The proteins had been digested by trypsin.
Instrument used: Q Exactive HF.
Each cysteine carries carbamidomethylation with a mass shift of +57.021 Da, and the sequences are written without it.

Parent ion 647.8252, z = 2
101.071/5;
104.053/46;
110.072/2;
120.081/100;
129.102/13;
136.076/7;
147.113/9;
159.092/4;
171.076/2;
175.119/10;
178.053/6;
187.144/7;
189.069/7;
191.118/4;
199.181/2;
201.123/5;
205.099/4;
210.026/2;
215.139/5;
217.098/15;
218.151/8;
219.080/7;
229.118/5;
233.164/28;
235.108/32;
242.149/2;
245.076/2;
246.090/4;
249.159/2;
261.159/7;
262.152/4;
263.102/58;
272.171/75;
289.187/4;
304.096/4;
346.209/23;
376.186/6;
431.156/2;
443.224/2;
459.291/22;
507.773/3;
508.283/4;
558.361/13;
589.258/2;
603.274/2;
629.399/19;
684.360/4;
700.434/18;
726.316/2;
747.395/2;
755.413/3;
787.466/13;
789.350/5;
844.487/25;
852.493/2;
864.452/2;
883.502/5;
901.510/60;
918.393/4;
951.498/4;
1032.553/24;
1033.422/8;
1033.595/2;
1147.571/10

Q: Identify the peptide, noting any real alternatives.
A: FDMGGSAAVLGAAK (99%)

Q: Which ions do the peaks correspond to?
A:
m/z 120.081: imm. F
m/z 901.510: y11
m/z 263.102: b2
m/z 104.053: imm. M
m/z 235.108: a2
m/z 844.487: y10
m/z 1032.553: y12
m/z 346.209: y4
m/z 459.291: y5
m/z 629.399: y7
m/z 700.434: y8
m/z 787.466: y9
m/z 558.361: y6
m/z 129.102: y1-H2O
m/z 1147.571: y13
m/z 147.113: y1
m/z 218.151: y2
m/z 189.069: int. MG
m/z 201.123: y2-NH3
m/z 883.502: y11-H2O
m/z 289.187: y3
m/z 304.096: int. DMG
m/z 246.090: int. MGG
m/z 507.773: y12-H2O++
m/z 242.149: int. AAV

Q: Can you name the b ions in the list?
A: b2.

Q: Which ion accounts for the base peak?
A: m/z 120.081, ion imm. F, the immonium ion of phenylalanine.